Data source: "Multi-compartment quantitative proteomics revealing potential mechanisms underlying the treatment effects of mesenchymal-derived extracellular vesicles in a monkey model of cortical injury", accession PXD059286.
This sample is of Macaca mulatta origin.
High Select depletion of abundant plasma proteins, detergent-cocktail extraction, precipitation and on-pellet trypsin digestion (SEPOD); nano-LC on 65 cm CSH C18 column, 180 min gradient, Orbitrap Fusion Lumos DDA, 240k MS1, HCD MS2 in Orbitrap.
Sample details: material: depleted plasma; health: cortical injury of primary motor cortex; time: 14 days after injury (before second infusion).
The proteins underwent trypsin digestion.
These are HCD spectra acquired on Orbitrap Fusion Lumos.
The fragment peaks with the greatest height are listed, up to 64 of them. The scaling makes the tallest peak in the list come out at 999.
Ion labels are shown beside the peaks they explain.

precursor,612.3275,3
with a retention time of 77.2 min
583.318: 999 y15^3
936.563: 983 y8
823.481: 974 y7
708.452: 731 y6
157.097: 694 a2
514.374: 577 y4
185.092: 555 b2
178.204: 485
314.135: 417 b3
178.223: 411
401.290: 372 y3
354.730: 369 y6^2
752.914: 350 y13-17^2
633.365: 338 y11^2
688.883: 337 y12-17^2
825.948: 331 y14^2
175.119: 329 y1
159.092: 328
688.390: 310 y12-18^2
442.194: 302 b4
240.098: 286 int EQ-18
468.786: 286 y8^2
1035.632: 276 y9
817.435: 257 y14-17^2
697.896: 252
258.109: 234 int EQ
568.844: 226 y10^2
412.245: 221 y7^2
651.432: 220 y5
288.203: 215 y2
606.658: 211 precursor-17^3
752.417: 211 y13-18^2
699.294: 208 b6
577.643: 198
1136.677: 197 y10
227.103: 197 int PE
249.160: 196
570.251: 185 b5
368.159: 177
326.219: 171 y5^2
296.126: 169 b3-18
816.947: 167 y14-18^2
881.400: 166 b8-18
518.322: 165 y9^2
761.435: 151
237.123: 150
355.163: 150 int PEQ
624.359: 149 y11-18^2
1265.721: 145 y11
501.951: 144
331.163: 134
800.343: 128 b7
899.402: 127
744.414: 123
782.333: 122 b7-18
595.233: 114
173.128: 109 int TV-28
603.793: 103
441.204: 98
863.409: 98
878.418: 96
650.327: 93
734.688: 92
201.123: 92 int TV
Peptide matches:
* SPEQQETVLDGHLIIR [95%]
Elemental formula: C79H131N23O27
Matched intensity: 80%
Backbone bonds with an ion: 15 of 15
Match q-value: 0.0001
Precursor neutral mass: 1833.961 Da